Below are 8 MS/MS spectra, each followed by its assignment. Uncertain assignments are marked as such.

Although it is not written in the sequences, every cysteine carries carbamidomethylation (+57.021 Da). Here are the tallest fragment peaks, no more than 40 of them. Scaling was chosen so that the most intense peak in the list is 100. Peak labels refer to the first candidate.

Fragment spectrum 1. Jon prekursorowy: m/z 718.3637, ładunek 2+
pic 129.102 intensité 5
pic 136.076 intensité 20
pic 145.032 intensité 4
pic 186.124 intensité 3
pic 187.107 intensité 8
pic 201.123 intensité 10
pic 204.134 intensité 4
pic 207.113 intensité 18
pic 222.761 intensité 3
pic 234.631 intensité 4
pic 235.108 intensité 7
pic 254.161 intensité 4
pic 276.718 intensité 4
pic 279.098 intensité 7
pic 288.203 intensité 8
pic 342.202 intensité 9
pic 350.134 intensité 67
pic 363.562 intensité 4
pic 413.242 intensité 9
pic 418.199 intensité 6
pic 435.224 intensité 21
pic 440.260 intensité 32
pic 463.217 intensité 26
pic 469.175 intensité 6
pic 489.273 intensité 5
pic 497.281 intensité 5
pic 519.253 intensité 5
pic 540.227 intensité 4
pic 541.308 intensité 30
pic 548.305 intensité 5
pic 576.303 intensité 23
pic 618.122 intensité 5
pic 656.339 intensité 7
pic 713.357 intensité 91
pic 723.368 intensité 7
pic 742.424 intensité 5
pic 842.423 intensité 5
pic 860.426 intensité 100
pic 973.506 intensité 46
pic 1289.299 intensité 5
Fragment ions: {"187.107": "y2", "440.260": "y4", "541.308": "y5", "656.339": "y6", "713.357": "y7", "860.426": "y8", "973.506": "y9", "235.108": "b2", "350.134": "b3", "463.217": "b4", "576.303": "b5", "723.368": "b6", "207.113": "a2", "435.224": "a4", "548.305": "a5", "254.161": "internal PR", "279.098": "internal YD", "342.202": "internal DIL", "489.273": "internal DILF", "136.076": "imm(Y)"}
Likeliest peptide: AYDILFGDTPRPA
Match probability: 0.99
Calculated mass: 1434.7143 Da | Protein's organism: Homo sapiens

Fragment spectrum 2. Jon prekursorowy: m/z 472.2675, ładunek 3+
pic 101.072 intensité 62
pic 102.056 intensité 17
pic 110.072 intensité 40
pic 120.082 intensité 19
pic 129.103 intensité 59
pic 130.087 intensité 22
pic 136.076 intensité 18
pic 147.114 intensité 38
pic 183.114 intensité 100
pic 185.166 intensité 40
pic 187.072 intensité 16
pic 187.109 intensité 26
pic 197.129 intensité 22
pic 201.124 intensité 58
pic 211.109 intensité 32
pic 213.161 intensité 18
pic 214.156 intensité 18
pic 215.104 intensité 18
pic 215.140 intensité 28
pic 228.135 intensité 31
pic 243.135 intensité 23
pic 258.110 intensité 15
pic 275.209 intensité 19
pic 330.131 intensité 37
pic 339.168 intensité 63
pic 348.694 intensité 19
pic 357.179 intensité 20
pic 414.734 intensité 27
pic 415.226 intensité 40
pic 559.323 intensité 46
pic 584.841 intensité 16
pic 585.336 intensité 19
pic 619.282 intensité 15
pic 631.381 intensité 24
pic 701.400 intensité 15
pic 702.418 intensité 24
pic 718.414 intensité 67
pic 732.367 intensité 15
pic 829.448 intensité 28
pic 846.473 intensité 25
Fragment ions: {"147.114": "y1", "275.209": "y2", "631.381": "y6", "718.414": "y7", "846.473": "y8", "228.135": "b2", "357.179": "b3", "129.103": "y1-H2O", "130.087": "y1-NH3", "829.448": "y8-NH3", "414.734": "y8-H2O++", "415.226": "y8-NH3++", "585.336": "y11-H2O++", "211.109": "b2-NH3", "339.168": "b3-H2O", "101.072": "a1", "185.166": "internal LV-CO", "213.161": "internal LV", "215.140": "internal Q[+0.9840]L-CO", "243.135": "internal Q[+0.9840]L", "258.110": "internal GAE", "102.056": "imm(E)"}
Likeliest peptide: QVQ[+0.9840]LVQSGAEVKK
Match probability: 0.60
Other candidates: Q[+0.9840]VQLVQSGAEVKK (confidence 0.25)
The doubt is over which residue is modified.

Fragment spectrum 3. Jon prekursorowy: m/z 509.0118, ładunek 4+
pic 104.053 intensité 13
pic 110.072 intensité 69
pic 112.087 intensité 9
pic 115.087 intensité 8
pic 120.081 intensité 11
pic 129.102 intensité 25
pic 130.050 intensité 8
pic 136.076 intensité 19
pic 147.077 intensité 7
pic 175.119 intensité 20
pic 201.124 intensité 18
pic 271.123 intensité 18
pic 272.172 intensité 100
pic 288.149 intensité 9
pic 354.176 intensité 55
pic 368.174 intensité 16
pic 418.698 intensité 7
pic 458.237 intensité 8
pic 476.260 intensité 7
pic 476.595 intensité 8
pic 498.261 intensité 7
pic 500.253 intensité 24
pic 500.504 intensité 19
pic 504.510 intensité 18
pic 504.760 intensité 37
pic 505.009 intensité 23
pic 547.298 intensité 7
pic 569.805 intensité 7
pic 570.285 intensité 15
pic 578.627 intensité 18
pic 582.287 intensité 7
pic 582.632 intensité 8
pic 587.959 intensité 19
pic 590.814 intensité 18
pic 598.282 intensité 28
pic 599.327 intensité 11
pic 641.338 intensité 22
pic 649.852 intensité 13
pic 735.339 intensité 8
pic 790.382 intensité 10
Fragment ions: {"175.119": "y1", "272.172": "y2", "458.237": "y4", "599.327": "y11++", "649.852": "y12++", "582.632": "y15+++", "288.149": "b2", "598.282": "b4", "735.339": "b5", "368.174": "b5++", "418.698": "b6++", "587.959": "b15+++", "547.298": "y10-NH3++", "590.814": "y11-NH3++", "641.338": "y12-NH3++", "271.123": "b2-NH3", "570.285": "a4", "504.510": "prec-H2O++++", "504.760": "prec-NH3++++", "104.053": "imm(M)", "110.072": "imm(H)", "112.087": "imm(R-NH3)", "120.081": "imm(F)", "136.076": "imm(Y)", "505.009": "prec-NH3++++ isotope"}
Likeliest peptide: MRYFHTSVSRPGRGEPR
Match probability: 0.90
Calculated mass: 2032.0173 Da

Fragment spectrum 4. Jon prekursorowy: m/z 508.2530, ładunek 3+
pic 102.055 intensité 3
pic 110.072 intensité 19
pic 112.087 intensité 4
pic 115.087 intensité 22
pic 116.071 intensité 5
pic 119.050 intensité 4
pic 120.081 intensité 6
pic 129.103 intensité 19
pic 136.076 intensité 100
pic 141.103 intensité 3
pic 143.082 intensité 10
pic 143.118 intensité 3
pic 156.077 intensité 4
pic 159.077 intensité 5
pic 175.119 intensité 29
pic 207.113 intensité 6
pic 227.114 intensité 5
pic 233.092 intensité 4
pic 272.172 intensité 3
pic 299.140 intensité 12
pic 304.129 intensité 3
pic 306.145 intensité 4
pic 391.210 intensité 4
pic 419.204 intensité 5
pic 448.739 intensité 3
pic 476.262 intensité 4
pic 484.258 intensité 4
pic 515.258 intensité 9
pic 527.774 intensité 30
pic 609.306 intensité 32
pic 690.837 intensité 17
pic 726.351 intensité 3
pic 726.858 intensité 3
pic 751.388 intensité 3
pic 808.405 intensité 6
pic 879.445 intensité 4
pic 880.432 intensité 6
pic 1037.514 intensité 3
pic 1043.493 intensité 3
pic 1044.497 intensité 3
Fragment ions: {"175.119": "y1", "515.258": "y5", "448.739": "y9++", "484.258": "y10++", "527.774": "y11++", "609.306": "y12++", "690.837": "y13++", "726.351": "y14++", "143.082": "b2", "306.145": "b3", "751.388": "y7-NH3", "808.405": "y8-NH3", "879.445": "y9-NH3", "1037.514": "y11-NH3", "115.087": "a2", "159.077": "internal SA", "112.087": "imm(R-NH3)", "136.076": "imm(Y)", "726.858": "y14++ isotope"}
Likeliest peptide: AAYYSAAGPRPGADR
Match probability: 0.99
Calculated mass: 1521.7324 Da | Protein's organism: Homo sapiens

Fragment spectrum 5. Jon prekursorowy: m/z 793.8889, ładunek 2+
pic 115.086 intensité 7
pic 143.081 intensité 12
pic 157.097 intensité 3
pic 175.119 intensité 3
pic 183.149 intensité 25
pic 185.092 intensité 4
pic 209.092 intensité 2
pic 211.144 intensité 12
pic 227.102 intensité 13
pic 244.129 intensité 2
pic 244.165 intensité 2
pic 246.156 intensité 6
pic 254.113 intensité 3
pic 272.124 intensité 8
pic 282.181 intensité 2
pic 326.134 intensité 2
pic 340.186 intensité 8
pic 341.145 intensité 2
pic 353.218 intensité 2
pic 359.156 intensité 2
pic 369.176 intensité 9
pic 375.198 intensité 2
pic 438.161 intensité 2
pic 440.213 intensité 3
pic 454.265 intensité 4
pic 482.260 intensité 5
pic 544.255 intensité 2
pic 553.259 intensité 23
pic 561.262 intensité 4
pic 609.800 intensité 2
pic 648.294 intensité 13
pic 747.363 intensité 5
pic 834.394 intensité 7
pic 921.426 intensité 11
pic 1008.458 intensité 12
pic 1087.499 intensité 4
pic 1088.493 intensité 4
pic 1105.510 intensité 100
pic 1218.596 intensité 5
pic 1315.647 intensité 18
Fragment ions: {"175.119": "y1", "246.156": "y2", "375.198": "y3", "561.262": "y5", "648.294": "y6", "747.363": "y7", "834.394": "y8", "921.426": "y9", "1008.458": "y10", "1105.510": "y11", "553.259": "y11++", "1218.596": "y12", "609.800": "y12++", "1315.647": "y13", "143.081": "b2", "272.124": "b3", "369.176": "b4", "482.260": "b5", "1087.499": "y11-H2O", "1088.493": "y11-NH3", "544.255": "y11-H2O++", "254.113": "b3-H2O", "115.086": "a2", "244.129": "a3", "454.265": "a5", "157.097": "internal PS-CO", "183.149": "internal PL-CO", "185.092": "internal PS", "209.092": "internal EP-H2O", "211.144": "internal PL", "227.102": "internal EP", "340.186": "internal EPL", "359.156": "internal PSSS"}
Likeliest peptide: AAEPLPSSSVSGEEAR
Match probability: 0.99
Calculated mass: 1585.7584 Da | Protein's organism: Homo sapiens

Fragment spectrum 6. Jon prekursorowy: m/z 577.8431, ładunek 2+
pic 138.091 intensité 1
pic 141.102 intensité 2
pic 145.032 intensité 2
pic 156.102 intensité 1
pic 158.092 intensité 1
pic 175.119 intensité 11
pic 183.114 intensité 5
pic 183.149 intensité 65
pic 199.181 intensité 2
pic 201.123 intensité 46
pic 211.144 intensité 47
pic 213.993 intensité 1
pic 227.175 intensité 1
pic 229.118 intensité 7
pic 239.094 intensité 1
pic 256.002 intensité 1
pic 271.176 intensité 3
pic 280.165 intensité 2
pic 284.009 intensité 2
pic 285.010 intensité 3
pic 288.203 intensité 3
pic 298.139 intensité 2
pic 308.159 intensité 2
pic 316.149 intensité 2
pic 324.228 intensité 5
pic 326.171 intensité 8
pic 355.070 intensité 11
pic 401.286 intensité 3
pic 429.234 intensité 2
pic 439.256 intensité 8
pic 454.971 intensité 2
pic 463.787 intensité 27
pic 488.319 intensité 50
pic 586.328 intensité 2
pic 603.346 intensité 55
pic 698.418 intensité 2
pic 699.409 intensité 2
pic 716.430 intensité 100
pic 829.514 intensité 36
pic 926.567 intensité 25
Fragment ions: {"175.119": "y1", "288.203": "y2", "401.286": "y3", "488.319": "y4", "603.346": "y5", "716.430": "y6", "829.514": "y7", "926.567": "y8", "463.787": "y8++", "229.118": "b2", "326.171": "b3", "439.256": "b4", "158.092": "y1-NH3", "271.176": "y2-NH3", "698.418": "y6-H2O", "699.409": "y6-NH3", "308.159": "b3-H2O", "201.123": "a2", "183.149": "internal LP-CO", "199.181": "internal LI-CO", "211.144": "internal LP", "227.175": "internal LI", "298.139": "internal IDS-H2O", "316.149": "internal IDS", "324.228": "internal LPL", "429.234": "internal LIDS"}
Likeliest peptide: DLPLIDSLIR
Match probability: 0.99
Calculated mass: 1153.6707 Da | Protein's organism: Homo sapiens

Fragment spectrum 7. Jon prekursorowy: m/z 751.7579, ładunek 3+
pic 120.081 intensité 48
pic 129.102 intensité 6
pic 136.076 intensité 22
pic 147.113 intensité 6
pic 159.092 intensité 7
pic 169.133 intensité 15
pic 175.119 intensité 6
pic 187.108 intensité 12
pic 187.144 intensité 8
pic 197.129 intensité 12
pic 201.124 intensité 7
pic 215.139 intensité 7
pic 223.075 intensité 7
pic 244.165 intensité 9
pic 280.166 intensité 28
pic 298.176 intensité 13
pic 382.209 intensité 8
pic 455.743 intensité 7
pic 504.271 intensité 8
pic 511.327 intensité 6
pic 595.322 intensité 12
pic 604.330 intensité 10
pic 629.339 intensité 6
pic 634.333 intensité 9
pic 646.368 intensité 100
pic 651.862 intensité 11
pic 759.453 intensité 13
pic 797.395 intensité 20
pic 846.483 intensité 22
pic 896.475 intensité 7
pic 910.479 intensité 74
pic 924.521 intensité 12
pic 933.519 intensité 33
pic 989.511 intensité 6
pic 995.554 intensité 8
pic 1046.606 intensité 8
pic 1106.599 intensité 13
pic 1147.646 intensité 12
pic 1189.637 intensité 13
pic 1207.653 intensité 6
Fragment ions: {"175.119": "y1", "646.368": "y5", "759.453": "y6", "846.483": "y7", "933.519": "y8", "1046.606": "y9", "1147.646": "y10", "634.333": "b6", "797.395": "b7", "910.479": "b8", "455.743": "b8++", "504.271": "b9++", "1106.599": "b10", "1207.653": "b11", "604.330": "b11++", "629.339": "y5-NH3", "989.511": "b9-H2O", "1189.637": "b11-H2O", "595.322": "b11-H2O++", "651.862": "b12-H2O++", "169.133": "internal PV-CO", "187.144": "internal TL-CO", "197.129": "internal PV", "201.124": "internal VT", "215.139": "internal TL", "280.166": "internal PVT-H2O", "298.176": "internal PVT", "120.081": "imm(F)", "136.076": "imm(Y)"}
Likeliest peptide: HGPQTLYLPVTLSSIPVFQR
Match probability: 0.99
Calculated mass: 2252.2317 Da | Protein's organism: Homo sapiens

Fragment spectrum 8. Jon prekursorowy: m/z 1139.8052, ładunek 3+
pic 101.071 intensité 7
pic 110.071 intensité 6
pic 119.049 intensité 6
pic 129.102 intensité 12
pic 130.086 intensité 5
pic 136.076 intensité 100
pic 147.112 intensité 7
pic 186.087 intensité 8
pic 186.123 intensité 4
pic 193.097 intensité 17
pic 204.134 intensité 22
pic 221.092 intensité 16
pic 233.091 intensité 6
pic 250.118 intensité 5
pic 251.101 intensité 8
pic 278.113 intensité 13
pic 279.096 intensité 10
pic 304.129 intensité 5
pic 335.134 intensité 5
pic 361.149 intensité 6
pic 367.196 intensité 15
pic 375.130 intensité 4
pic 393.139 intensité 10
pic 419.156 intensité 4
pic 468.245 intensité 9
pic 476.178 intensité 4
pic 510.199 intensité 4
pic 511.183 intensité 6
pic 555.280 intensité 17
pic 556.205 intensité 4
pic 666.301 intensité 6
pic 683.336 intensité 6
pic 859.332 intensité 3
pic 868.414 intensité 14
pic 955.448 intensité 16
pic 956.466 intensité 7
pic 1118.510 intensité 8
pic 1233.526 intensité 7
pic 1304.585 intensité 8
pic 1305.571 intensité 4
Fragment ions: {"147.112": "y1", "204.134": "y2", "367.196": "y3", "468.245": "y4", "555.280": "y5", "683.336": "y6", "868.414": "y8", "955.448": "y9", "1118.510": "y10", "1233.526": "y11", "1304.585": "y12", "278.113": "b3", "393.139": "b4", "556.205": "b5", "129.102": "y1-H2O", "130.086": "y1-NH3", "186.123": "y2-H2O", "666.301": "y6-NH3", "375.130": "b4-H2O", "859.332": "b8-H2O", "250.118": "a3", "186.087": "internal GQ", "193.097": "internal GY-CO", "221.092": "internal GY", "233.091": "internal YS-H2O", "251.101": "internal YS", "279.096": "internal YD", "335.134": "internal GYN", "101.071": "imm(Q)", "136.076": "imm(Y)"}
Likeliest peptide: GGYDYTGYNYGNYGYGQGYADYSGQQSTYGK
Match probability: 0.90
Calculated mass: 3416.3807 Da | Protein's organism: Homo sapiens

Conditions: organism=Homo sapiens. The technique used to fragment the peptides was HCD.